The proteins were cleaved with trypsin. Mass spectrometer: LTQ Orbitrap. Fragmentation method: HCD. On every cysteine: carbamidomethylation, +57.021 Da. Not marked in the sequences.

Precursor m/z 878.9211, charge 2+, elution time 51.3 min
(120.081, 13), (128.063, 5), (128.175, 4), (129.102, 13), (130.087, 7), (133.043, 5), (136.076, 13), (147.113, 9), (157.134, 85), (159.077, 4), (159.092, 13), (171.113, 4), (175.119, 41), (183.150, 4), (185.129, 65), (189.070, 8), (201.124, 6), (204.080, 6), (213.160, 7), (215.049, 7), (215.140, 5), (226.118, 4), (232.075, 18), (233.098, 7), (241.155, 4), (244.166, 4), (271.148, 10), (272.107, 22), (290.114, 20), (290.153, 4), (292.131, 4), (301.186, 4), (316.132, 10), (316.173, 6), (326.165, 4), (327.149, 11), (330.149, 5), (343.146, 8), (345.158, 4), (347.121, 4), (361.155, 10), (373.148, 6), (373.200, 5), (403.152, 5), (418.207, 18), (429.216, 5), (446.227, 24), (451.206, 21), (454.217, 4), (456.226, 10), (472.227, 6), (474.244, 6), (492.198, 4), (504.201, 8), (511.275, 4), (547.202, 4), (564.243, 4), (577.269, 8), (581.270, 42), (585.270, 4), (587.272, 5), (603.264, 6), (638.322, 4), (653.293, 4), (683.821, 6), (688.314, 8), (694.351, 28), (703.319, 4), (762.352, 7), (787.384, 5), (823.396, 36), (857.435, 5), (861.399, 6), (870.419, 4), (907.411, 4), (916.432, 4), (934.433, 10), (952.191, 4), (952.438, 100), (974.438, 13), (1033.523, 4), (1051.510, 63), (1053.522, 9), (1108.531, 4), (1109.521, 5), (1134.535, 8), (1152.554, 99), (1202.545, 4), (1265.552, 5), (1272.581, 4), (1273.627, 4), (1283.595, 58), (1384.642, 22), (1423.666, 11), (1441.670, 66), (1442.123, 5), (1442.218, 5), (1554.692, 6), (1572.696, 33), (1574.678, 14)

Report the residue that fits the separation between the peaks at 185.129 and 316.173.
Gap: 131.044 | Match: methionine (M) | Residue mass: 131.040

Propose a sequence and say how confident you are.
AIMGTMTVEEIYQDR (0.99)

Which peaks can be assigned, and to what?
952.438 -> y7+, 1152.554 -> y9+, 157.134 -> a2+, 1441.670 -> y12+, 185.129 -> b2+, 1051.510 -> y8+, 1283.595 -> y10+, 581.270 -> y4+, 175.119 -> y1+, 823.396 -> y6+, 1572.696 -> y13+, 694.351 -> y5+, 1384.642 -> y11+, 418.207 -> y3+, 136.076 -> imm. Y, 1423.666 -> y12-H2O+, 934.433 -> b9+, 456.226 -> b5-H2O+, 1134.535 -> y9-H2O+, 688.314 -> b7-H2O+, 189.070 -> MG internal, 233.098 -> TM internal, 316.173 -> b3+, 474.244 -> b5+, 1554.692 -> y13-H2O+, 683.821 -> y11-H2O++, 201.124 -> TV internal, 787.384 -> b8-H2O+, 587.272 -> b6-H2O+, 564.243 -> y4-NH3+, 159.077 -> GT internal, 916.432 -> b9-H2O+, 292.131 -> YQ internal

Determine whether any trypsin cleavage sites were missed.
The peptide contains none.

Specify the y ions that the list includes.
y1, y3, y4, y5, y6, y7, y8, y9, y10, y11, y12 and y13.

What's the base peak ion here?
m/z 952.438 corresponds to y7+, i.e. the last 7 residues (EEIYQDR), charge 1+.